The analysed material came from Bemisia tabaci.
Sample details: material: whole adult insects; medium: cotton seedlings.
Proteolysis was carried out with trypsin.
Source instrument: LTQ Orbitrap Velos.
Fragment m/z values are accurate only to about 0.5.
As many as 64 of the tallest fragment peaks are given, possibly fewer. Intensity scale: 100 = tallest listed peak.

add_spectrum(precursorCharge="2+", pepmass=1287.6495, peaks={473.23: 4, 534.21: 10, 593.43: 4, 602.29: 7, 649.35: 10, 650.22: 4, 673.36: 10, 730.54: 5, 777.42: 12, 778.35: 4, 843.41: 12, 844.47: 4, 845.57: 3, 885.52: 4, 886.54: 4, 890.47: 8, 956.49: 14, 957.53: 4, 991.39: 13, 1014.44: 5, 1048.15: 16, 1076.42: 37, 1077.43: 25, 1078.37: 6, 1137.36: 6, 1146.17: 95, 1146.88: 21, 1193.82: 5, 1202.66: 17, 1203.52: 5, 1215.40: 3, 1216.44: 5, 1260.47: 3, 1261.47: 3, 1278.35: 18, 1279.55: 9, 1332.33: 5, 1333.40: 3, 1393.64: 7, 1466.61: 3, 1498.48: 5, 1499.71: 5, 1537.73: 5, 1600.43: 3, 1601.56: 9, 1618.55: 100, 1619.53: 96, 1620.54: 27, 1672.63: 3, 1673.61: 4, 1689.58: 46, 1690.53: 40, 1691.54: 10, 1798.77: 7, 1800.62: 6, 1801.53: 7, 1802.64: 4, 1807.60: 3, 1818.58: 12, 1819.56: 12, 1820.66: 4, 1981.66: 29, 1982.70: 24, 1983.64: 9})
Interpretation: GILPVIYEAPQDSDWIKDMDLR [0.99]
Elemental formula: C116H180N28O36S
Error: +0.3 ppm
Intensity explained: 76%
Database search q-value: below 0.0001
Order not fixed by the main ion series: G1-I2, P4-V5, P10-Q11, D12-D14, M19-R22
Peak labels:
| m/z | ion |
|---|---|
| 1618.55 | y13 |
| 1619.53 | y13 iso1 |
| 1146.17 | y19^2+ |
| 1689.58 | y14 |
| 1690.53 | y14 iso1 |
| 1076.42 | y8 |
| 1981.66 | y16 |
| 1077.43 | y8 iso1 |
| 1982.70 | y16 iso1 |
| 1202.66 | y20^2+ |
| 1048.15 | y17^2+ |
| 956.49 | b9 |
| 991.39 | y16^2+ |
| 777.42 | y6 |
| 1819.56 | y15 iso1 |
| 1818.58 | y15 |
| 649.35 | y5 |
| 534.21 | y4 |
| 1601.56 | y13-NH3 |
| 890.47 | y7 |
| 1801.53 | y15-NH3 |
| 1393.64 | y11 |
| 1800.62 | y15-H2O |
| 1498.48 | b14 |
| 650.22 | y5 iso1 |
| 778.35 | y6 iso1 |
| 957.53 | b9 iso1 |
| 1673.61 | y14-NH3 iso1 |
| 593.43 | b6 |
| 885.52 | b8 |
| 1802.64 | y15-NH3 iso1 |
| 1672.63 | y14-NH3 |
| 1261.47 | y10-NH3 |
| 1260.47 | y10-H2O |